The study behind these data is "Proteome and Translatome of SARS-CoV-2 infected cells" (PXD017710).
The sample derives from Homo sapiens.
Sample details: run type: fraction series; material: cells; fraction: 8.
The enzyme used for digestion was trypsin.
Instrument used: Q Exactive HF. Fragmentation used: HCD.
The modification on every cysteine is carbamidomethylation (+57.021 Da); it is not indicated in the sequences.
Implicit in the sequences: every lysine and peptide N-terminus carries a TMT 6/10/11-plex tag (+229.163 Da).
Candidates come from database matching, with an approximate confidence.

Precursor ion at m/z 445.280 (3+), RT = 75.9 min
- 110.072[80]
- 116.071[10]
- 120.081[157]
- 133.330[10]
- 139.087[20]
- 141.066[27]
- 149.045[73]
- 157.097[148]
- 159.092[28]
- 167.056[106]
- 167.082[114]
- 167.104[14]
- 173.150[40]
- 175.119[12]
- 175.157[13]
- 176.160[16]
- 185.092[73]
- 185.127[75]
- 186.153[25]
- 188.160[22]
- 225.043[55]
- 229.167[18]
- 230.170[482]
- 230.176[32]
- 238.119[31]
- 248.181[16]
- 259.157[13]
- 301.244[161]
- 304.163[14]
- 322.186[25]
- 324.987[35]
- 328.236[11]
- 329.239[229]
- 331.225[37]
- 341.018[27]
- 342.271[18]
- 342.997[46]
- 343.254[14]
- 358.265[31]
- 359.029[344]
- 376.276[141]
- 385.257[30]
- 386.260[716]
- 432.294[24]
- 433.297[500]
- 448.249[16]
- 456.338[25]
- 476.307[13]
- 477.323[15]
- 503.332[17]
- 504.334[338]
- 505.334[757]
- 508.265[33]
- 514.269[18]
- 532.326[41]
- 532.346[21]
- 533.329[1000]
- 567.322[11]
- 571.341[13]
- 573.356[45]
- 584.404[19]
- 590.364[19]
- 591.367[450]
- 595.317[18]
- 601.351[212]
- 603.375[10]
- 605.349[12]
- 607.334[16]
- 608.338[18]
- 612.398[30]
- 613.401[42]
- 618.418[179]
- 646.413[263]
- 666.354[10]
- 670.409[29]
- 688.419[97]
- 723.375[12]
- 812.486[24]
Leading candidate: VGFLPSAGK
Match confidence: almost certain, 99%
Alternative assignments: none
PTMs: only the fixed ones | Calculated monoisotopic mass: 1332.8171 Da | Explained intensity: 75% | Protein: Acylamino-acid-releasing enzyme (APEH, P13798) | Protein positions: 435-443 | Order not shown by the fragments: none
Labelled peaks:
  120.081 imm F
  157.097 internal-PS-CO
  167.082 internal-PS-H2O
  185.092 internal-PS
  230.170 whole tag
  301.244 a1
  329.239 b1
  358.265 a2
  376.276 y1
  386.260 b2
  433.297 y2
  504.334 y3
  505.334 a3
  533.329 b3
  573.356 y4-H2O
  591.367 y4
  618.418 a4
  646.413 b4
  670.409 y5-H2O
  688.419 y5
  812.486 b6-H2O